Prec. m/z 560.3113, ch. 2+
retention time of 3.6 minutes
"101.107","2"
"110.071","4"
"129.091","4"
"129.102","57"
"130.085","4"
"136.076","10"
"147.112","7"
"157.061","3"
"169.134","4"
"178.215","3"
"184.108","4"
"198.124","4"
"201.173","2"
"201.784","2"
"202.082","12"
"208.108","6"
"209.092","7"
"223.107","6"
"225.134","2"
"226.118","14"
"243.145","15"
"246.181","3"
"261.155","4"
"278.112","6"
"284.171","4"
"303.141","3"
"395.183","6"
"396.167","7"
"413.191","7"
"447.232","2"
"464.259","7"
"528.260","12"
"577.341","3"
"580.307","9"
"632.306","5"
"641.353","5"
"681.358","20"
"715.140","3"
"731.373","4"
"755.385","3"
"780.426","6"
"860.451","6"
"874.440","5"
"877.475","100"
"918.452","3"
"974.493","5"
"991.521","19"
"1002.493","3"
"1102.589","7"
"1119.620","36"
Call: KNPVTGNYVK
Conf.: secure
PTMs: none
Elemental formula: C50H82N14O15
Mass error: -0.3 ppm
Matched intensity: 70%
Bonds covered: 7 of 9
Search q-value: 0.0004
Order not fixed by the main ion series: G6-Y8
Marked peaks:
  101.107 a1
  129.102 y1-H2O
  130.085 y1-NH3
  136.076 imm Y
  147.112 y1
  225.134 b2-H2O
  226.118 b2-NH3
  243.145 b2
  246.181 y2
  278.112 NY internal
  580.307 y5
  632.306 PVTGNY internal
  681.358 y6
  780.426 y7
  860.451 y8-NH3
  874.440 b8
  877.475 y8
  974.493 y9-NH3
  991.521 y9
  1119.620 p

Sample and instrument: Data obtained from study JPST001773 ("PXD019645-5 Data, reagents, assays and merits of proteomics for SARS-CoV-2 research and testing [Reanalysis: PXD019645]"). Digestion protease: trypsin. Instrument used: Orbitrap Fusion Lumos.